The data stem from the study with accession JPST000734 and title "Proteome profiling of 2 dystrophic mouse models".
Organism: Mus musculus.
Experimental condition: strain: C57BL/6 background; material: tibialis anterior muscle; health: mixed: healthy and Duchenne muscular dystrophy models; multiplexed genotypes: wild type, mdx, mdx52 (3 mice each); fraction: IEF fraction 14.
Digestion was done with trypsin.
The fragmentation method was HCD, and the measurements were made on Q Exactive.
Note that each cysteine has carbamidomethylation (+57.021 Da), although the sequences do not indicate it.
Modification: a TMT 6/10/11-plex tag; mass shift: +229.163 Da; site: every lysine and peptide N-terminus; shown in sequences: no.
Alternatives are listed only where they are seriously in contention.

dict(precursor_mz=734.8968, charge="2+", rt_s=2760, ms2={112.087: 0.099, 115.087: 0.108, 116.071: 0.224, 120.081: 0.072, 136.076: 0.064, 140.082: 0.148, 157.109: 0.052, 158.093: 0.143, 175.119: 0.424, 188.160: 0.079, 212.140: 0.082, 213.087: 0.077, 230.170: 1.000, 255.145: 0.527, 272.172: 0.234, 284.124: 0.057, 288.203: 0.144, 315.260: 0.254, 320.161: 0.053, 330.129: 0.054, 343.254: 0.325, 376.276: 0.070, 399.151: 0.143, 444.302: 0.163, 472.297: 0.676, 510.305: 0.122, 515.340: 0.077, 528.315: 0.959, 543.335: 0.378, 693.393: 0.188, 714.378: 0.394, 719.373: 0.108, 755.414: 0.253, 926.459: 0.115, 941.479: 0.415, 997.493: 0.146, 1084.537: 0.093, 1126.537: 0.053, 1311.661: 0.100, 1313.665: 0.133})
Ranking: {"LEAPDADE[Methyl]LPR": "90%"}
Error: +1.2 ppm; Intensity explained: 82%; Cleavages seen: 8 of 10; Protein match: Aconitate hydratase, mitochondrial (Aco2, Q99KI0); Residues: 524-534; Order not fixed by the main ion series: P4-D5, A6-D7
Peak labels:
- 175.119: y1 +R
- 272.172: y2 +P
- 528.315: y4 +E[Methyl]L
- 714.378: y6 +AD
- 926.459: y8 +PD
- 997.493: y9 +A
- 1126.537: y10 +E
- 343.254: b1 +L
- 472.297: b2 +E
- 543.335: b3 +A
- 755.414: b5 +PD
- 941.479: b7 +AD
- 1084.537: b8 +E[Methyl]
- 157.109: y1-H2O
- 158.093: y1-NH3
- 255.145: y2-NH3
- 510.305: y4-H2O
- 315.260: a1
- 444.302: a2
- 515.340: a3
- 213.087: int. PD
- 284.124: int. APD
- 330.129: int. ADE[Methyl]
- 399.151: int. PDAD
- 112.087: immonium R-NH3
- 230.170: tag ion